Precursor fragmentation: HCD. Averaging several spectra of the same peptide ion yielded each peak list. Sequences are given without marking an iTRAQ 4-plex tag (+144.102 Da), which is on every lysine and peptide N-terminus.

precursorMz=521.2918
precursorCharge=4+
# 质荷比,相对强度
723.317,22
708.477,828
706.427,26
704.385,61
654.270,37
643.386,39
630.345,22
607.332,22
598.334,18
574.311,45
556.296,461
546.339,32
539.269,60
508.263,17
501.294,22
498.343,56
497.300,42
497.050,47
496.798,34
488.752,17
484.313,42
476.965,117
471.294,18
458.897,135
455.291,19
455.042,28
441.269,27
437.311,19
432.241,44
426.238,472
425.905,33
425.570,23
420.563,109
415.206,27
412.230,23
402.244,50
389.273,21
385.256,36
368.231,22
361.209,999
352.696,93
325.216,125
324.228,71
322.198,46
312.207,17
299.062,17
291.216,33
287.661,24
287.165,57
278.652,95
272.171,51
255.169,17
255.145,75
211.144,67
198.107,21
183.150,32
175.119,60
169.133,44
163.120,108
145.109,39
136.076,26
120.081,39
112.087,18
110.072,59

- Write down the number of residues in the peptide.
  A total of 16 residues.

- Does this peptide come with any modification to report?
  Yes, this peptide carries phosphorylation on S3.

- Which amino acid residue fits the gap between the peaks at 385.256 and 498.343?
  The residue matching the gap of 113.087 is leucine or isoleucine (L/I), residue mass 113.084.

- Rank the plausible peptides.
  RAS[Phospho]DPVRRPDPLILPR
Estimated confidence: confident
Could also be: nothing close

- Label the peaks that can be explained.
  112.087 imm R-17; 145.109 intact tag; 175.119 y1; 183.150 internal PL-28; 211.144 internal PL; 255.145 y2-17; 272.171 y2; 278.652 b4-98(2+); 324.228 internal PLI; 368.231 y3-17; 385.256 y3; 437.311 internal PLIL; 441.269 b3-98; 458.897 b10(3+); 476.965 y12(3+); 496.798 p-98(4+); 497.050 p-98(4+) iso1; 497.300 p-98(4+) iso2; 498.343 y4; 556.296 b4-98; 654.270 b4; 706.427 y12-17(2+); 708.477 y6

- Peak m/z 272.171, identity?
  It is y2 at m/z 272.171: the last 2 residues (PR), charge 1+.

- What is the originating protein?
  Zinc finger protein GLI2 (Gli2, Q0VGT2), residues 954 to 969.

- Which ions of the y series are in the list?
  y1, y2, y3, y4, y6 and y12.